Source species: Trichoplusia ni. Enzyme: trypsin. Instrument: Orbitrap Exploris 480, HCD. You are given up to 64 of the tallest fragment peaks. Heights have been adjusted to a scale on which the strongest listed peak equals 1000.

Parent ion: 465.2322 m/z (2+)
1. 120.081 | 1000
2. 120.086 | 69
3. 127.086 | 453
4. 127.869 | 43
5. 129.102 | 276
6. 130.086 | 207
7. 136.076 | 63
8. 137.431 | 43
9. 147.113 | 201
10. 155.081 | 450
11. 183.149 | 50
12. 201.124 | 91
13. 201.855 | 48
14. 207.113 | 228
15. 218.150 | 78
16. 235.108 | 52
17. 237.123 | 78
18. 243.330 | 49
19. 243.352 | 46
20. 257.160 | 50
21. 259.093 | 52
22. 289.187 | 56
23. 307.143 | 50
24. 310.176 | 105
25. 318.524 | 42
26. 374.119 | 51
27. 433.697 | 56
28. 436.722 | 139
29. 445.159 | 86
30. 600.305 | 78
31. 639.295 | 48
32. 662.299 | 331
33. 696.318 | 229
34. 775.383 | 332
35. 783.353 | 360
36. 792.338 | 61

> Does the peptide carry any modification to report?
No reportable modification.

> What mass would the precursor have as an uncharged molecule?
M = (m/z − 1.00728) × 2 = 928.450 Da.

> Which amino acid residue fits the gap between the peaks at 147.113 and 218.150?
The gap comes to 71.037. The residue that fits is alanine (A), residue mass 71.037.

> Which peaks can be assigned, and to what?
{"a2+": 127.086, "y1-H2O+": 129.102, "y1-NH3+": 130.086, "y1+": 147.113, "b2+": 155.081, "y2-NH3+": 201.124, "y2+": 218.150, "internal EE": 259.093, "y3+": 289.187, "internal DEE": 374.119, "y8++": 436.722, "internal DEEA": 445.159, "y6+": 662.299, "y7+": 775.383, "b8+": 783.353}

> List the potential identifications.
  GPLDEEAAK | very strong, 99%

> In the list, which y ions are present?
y1, y2, y3, y6, y7 and y8.

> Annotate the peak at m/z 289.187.
It is y3+ at m/z 289.187: the last 3 residues (AAK), charge 1+.